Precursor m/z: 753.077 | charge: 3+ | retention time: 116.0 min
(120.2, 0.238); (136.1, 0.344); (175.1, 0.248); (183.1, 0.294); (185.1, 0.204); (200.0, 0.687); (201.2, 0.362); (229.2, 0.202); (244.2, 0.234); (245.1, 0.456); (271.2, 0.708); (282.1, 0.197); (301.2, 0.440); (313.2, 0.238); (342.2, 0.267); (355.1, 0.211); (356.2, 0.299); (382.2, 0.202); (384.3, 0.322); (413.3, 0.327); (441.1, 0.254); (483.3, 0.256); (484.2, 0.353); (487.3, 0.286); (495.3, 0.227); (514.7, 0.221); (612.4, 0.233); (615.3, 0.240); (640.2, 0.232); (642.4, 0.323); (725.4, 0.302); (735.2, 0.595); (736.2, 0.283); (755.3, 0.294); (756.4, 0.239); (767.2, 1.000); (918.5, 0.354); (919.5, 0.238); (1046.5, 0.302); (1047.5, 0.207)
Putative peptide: AQALLDIPM(+15.99)LEQYIELVGPK, probability 0.99
Mods: oxidation on M9
Chemical formula: C103H169N23O31S
Calculated mass: 2256.2076 Da
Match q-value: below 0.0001
Neutral mass: 2256.209 Da
Explained peaks: imm Y at 136.1, b2-NH3 at 183.1, b2 at 200.0, y2 at 244.2, b3 at 271.2, y3 at 301.2, a4 at 356.2, y4-H2O at 382.2, b4 at 384.3, y5-H2O at 495.3, b6 at 612.4, y6 at 642.4, b7 at 725.4, y7 at 755.3, y13²⁺ at 767.2, y8 at 918.5, y8 13C at 919.5, y9 at 1046.5, y9 13C at 1047.5

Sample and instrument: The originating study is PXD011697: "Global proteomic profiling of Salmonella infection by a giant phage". organism=Salmonella phage SPN3US. Enzyme used for proteolysis: trypsin. Spectra were acquired on Orbitrap Fusion Lumos. The fragment scans are low resolution (about ±0.5 m/z).